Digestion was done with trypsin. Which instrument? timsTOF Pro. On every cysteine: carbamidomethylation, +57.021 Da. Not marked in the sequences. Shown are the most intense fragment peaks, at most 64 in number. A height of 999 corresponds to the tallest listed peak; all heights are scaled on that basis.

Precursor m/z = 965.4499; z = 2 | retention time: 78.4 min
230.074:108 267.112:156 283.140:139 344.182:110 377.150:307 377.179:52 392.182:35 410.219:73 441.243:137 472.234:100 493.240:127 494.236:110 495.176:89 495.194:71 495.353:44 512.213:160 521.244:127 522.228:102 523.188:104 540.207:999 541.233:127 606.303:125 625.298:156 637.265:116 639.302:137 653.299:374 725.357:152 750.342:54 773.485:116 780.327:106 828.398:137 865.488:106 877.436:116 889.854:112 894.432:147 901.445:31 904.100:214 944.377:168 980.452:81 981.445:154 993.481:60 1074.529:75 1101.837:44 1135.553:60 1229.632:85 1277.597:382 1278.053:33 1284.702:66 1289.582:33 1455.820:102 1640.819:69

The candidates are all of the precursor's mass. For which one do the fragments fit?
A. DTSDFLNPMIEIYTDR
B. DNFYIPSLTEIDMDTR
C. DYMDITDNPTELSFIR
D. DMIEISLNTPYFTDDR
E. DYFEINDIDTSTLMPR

B, that is, DNFYIPSLTEIDMDTR.

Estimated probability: 0.99
Peak identities: {"b4": 540.21, "y11": 1277.60, "b5": 653.30, "b3": 377.15, "a4": 512.21, "a5": 625.30, "y11(2+)": 639.30, "y5": 637.27, "int(LTE)": 344.18, "b2": 230.07, "b4-NH3": 523.19, "y4": 522.23, "y8": 980.45, "b6": 750.34}